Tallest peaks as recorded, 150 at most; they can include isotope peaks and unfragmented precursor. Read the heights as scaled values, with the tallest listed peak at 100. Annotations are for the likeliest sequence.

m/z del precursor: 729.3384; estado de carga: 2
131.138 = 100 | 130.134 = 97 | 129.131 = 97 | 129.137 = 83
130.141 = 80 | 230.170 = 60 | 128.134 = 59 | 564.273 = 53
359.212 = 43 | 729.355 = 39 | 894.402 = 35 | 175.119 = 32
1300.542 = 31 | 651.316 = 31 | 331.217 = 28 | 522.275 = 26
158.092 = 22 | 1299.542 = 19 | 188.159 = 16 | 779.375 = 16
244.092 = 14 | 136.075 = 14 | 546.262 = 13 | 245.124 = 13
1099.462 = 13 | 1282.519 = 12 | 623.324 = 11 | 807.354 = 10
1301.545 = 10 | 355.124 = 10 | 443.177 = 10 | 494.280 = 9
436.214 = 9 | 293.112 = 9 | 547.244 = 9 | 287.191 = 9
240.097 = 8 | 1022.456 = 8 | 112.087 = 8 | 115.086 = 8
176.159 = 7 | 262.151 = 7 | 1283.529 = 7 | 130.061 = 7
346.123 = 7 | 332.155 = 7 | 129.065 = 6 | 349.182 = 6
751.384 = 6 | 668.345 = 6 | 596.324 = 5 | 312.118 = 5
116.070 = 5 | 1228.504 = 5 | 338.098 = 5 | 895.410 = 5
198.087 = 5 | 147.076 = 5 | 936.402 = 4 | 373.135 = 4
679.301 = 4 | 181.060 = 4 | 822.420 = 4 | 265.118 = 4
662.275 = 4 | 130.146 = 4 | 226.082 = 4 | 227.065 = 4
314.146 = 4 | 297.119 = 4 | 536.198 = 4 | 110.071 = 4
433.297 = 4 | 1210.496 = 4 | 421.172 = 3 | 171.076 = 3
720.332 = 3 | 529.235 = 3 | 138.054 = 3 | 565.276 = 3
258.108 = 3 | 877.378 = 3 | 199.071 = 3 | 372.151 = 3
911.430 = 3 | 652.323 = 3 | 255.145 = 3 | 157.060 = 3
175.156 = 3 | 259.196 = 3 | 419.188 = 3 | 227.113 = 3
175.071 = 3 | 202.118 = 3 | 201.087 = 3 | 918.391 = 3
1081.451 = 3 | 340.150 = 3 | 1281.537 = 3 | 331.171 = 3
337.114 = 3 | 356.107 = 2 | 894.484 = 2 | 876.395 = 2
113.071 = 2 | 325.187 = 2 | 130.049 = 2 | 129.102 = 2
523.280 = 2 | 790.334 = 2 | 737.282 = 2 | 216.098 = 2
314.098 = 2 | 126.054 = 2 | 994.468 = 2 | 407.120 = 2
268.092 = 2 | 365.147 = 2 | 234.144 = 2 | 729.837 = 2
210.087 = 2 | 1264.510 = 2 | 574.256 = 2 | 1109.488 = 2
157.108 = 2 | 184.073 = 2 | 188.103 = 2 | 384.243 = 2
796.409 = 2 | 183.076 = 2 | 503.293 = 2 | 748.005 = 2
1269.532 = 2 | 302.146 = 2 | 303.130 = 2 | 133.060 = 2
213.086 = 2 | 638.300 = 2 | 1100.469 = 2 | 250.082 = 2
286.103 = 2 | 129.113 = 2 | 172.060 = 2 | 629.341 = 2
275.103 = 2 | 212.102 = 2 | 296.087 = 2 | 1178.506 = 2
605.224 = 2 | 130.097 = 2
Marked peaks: 175.119 y1 | 262.151 y2 | 349.182 y3 | 436.214 y4 | 564.273 y5 | 679.301 y6 | 340.150 y6^2 | 807.354 y7 | 936.402 y8 | 1099.462 y9 | 359.212 b1 | 522.275 b2 | 651.316 b3 | 779.375 b4 | 894.402 b5 | 1022.456 b6 | 1109.488 b7 | 157.108 y1-18 | 158.092 y1-17 | 245.124 y2-17 | 331.171 y3-18 | 332.155 y3-17 | 419.188 y4-17 | 546.262 y5-18 | 547.244 y5-17 | 662.275 y6-17 | 790.334 y7-17 | 918.391 y8-18 | 1081.451 y9-18 | 876.395 b5-18 | 877.378 b5-17 | 1178.506 b8-18 | 331.217 a1 | 494.280 a2 | 623.324 a3 | 751.384 a4 | 994.468 a6 | 720.332 p-18^2 | 147.076 internal SS-28 | 157.060 internal SS-18 | 175.071 internal SS | 188.103 internal QS-28 | 198.087 internal QS-18 | 216.098 internal QS | 240.097 internal EQ-18 | 244.092 internal QD | 258.108 internal EQ | 265.118 internal YE-28 | 275.103 internal YE-18 | 293.112 internal YE | 303.130 internal QSS | 355.124 internal EQD-18 | 372.151 internal QDQ | 373.135 internal EQD | 421.172 internal YEQ | 536.198 internal YEQD | 112.087 imm R-17 | 129.113 imm R | 136.075 imm Y | 230.170 intact tag | 128.134 reporter | 129.131 reporter | 129.137 reporter | 130.134 reporter | 130.141 reporter | 130.146 reporter | 131.138 reporter | 523.280 b2+i | 565.276 y5+i | 652.323 b3+i | 895.410 b5+i | 1100.469 y9+i
Putative peptide: (+229.16)-EYEQDQSSSR - 99%
Mods: a TMT 6/10/11-plex tag on the N-terminus; Formula: C56[13C]4H93N16[15N]O25; Theoretical neutral mass: 1456.6633 Da; Precursor error: -0.7 ppm; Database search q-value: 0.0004; Protein match: Zinc finger CCCH domain-containing protein 13 (ZC3H13, Q5T200); Position in protein: 435-444; Protein's organism: Homo sapiens; Neutral mass: 1456.662 Da

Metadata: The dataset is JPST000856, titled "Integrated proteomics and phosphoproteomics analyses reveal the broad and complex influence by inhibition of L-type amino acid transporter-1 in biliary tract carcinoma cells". Sampled organism(s): Homo sapiens. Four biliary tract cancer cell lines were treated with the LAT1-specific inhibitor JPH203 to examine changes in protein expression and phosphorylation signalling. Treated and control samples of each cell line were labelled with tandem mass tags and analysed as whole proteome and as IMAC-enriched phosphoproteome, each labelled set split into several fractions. Sample conditions: strain: KKU-100; material: biliary tract cancer cells; extract: whole proteome. For digestion, trypsin was used. Source instrument: Q Exactive.